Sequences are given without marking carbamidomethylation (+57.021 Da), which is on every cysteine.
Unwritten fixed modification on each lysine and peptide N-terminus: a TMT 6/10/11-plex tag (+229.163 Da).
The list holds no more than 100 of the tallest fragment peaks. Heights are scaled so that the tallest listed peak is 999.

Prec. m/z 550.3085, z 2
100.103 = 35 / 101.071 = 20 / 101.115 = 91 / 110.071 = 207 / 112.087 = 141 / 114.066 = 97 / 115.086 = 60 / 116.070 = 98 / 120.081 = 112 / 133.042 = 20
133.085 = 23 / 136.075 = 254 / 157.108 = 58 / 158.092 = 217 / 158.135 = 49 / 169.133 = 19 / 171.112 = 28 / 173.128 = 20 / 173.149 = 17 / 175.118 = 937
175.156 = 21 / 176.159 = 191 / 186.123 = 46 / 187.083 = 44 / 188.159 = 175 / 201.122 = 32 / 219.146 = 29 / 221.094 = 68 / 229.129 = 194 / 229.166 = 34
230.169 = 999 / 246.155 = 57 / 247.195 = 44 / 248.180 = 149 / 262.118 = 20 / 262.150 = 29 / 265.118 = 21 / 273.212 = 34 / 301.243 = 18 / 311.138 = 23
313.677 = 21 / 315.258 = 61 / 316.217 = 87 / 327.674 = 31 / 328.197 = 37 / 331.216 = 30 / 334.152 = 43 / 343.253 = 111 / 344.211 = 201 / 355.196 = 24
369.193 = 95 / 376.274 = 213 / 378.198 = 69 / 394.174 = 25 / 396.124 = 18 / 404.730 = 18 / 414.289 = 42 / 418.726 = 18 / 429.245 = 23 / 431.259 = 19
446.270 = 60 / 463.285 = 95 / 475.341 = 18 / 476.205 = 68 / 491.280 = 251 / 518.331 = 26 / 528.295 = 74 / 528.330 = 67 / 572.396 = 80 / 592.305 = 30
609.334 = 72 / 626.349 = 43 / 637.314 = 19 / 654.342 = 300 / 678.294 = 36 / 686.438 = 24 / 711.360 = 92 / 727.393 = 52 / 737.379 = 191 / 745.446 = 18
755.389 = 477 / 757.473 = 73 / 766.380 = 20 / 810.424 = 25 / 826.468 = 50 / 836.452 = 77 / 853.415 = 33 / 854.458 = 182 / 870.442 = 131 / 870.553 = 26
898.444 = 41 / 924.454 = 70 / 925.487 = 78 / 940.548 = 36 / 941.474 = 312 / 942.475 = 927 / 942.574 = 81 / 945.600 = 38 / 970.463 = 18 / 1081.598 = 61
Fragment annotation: 175.118 = y(1)+ +R | 246.155 = y(2)+ +A | 446.270 = y(4)+ +TV | 609.334 = y(5)+ +Y | 344.211 = b(1)+ +N | 491.280 = b(2)+ +F | 654.342 = b(3)+ +Y | 755.389 = b(4)+ +T | 854.458 = b(5)+ +V | 925.487 = b(6)+ +A | 157.108 = y(1)-H2O+ | 158.092 = y(1)-NH3+ | 229.129 = y(2)-NH3+ | 328.197 = y(3)-NH3+ | 429.245 = y(4)-NH3+ | 592.305 = y(5)-NH3+ | 637.314 = b(3)-NH3+ | 737.379 = b(4)-H2O+ | 836.452 = b(5)-H2O+ | 316.217 = a(1)+ | 463.285 = a(2)+ | 626.349 = a(3)+ | 727.393 = a(4)+ | 826.468 = a(5)+ | 112.087 = immonium R-NH3 | 120.081 = immonium F | 136.075 = immonium Y | 230.169 = tag ion
Peptide: NFYTVAR
Certainty: 99%
Modified residues: only the fixed ones
Theoretical neutral mass: 1098.6025 Da
Share of listed intensity explained: 51%
Cleavages seen: 6 of 6
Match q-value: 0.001
Protein match: SCP domain-containing protein (NEMVEDRAFT_v1g79411, A7RF72)
Neutral mass: 1098.602 Da
Residues the ladder does not order: none

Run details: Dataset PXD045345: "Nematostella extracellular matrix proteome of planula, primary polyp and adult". The sample was prepared from Nematostella vectensis. Sample details: material: decellularized mesoglea (extracellular matrix). The proteins were cleaved with trypsin. The data come from Q Exactive.